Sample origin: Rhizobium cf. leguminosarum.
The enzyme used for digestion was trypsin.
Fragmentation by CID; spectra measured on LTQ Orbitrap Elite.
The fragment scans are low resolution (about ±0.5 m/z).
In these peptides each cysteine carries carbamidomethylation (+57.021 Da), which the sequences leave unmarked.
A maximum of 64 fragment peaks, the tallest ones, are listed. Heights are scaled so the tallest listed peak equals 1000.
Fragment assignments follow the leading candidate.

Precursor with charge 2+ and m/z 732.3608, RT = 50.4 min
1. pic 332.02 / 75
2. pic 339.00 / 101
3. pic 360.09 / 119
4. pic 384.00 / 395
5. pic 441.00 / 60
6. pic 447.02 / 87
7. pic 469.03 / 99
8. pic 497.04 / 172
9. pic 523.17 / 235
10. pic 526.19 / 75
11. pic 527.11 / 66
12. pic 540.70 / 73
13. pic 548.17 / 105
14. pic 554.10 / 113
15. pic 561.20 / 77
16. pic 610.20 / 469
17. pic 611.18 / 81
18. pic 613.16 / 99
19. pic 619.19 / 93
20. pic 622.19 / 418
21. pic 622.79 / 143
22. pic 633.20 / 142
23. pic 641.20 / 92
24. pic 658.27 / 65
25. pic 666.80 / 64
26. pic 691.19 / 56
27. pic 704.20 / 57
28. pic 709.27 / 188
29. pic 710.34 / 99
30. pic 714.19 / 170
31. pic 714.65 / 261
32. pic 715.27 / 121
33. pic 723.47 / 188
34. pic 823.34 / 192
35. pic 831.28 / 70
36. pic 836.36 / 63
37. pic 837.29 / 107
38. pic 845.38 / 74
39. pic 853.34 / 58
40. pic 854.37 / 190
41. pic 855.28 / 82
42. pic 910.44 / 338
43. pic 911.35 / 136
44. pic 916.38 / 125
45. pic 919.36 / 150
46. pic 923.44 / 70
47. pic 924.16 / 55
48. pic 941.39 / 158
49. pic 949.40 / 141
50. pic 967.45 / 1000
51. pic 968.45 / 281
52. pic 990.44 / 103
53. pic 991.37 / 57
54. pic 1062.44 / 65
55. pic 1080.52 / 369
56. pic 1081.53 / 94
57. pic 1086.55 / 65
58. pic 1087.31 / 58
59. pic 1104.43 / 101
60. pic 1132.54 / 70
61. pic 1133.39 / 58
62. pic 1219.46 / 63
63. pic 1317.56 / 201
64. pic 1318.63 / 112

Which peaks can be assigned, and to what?
- 360.09: y(3)
- 384.00: b(3)
- 497.04: b(4)
- 523.17: y(4)
- 526.19: a(5)
- 540.70: y(10)++
- 554.10: b(5)
- 610.20: y(5)
- 611.18: y(5) iso1
- 622.19: y(11)++
- 641.20: b(6)
- 709.27: y(6)
- 710.34: y(6) iso1
- 723.47: parent-H2O++
- 823.34: y(7)
- 836.36: b(8)-H2O
- 837.29: b(8)-NH3
- 854.37: b(8)
- 855.28: b(8) iso1
- 910.44: y(8)
- 911.35: y(8) iso1
- 923.44: b(9)-H2O
- 941.39: b(9)
- 949.40: y(9)-H2O
- 967.45: y(9)
- 968.45: y(9) iso1
- 1062.44: y(10)-H2O
- 1080.52: y(10)
- 1081.53: y(10) iso1
- 1086.55: b(10)-H2O
- 1104.43: b(10)
- 1317.56: b(12)
- 1318.63: b(12) iso1

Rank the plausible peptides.
GYYLGSNVSYNVK
Assignment confidence: 99%
Lower-ranked matches: none found

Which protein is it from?
Transcriptional regulator LdtR (ldtR, A0ACD5F8T3, Rhizobium leguminosarum), residues 80 to 92; it is shared, with other genes numbering 5.

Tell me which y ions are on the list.
y3, y4, y5, y6, y7, y8, y9, y10 and y11.

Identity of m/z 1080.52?
The identity of the m/z 1080.52 peak is y(10): the last 10 residues (LGSNVSYNVK), charge 1+.